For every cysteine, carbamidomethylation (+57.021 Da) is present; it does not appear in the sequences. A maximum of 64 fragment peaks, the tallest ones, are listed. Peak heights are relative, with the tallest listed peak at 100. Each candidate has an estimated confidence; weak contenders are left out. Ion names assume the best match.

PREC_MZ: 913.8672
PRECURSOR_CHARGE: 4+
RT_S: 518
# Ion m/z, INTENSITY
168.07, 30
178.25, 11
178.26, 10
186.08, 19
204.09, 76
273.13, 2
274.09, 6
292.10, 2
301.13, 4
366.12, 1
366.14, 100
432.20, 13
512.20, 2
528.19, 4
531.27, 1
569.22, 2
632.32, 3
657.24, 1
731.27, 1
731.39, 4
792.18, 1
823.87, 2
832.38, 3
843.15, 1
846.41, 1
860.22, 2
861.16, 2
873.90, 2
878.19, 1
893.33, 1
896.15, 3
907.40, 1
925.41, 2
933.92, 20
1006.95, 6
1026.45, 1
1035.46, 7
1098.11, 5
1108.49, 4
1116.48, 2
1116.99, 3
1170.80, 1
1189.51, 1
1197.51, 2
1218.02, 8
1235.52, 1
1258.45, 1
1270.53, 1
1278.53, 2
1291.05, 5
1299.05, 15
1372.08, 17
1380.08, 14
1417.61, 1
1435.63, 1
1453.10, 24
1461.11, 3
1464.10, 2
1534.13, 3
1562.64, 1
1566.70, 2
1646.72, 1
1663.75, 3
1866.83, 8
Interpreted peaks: y3 +PCR 432.20; y4 +V 531.27; y5 +T 632.32; y6 +V 731.39; y7 +D 846.41; b2 +HY 301.13; a2 273.13; HexNAc-2H2O 168.07; HexNAc-H2O 186.08; HexNAc 204.09; HexHexNAc 366.14; Hex2HexNAc 528.19; Y0^2 832.38; Y1^2 933.92; Y2^2 1035.46; Y4^2 1197.51; Y5^2 1278.53; Y0 1663.75; Y1 1866.83
Peptide: HYTNSSQDVTVPCR with an N-glycan of about 1988 Da, composition not settled, taking the precursor as the M+1 isotope peak, 90%
Observed mass: 3651.440 Da

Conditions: The biological material was derived from Homo sapiens. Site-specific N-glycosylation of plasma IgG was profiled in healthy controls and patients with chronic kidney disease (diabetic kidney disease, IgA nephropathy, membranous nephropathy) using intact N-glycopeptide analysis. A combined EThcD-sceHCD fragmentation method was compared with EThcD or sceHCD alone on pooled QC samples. Peptides were produced with trypsin as the protease. Tandem mass spectra were obtained on Orbitrap Fusion Lumos by means of HCD fragmentation.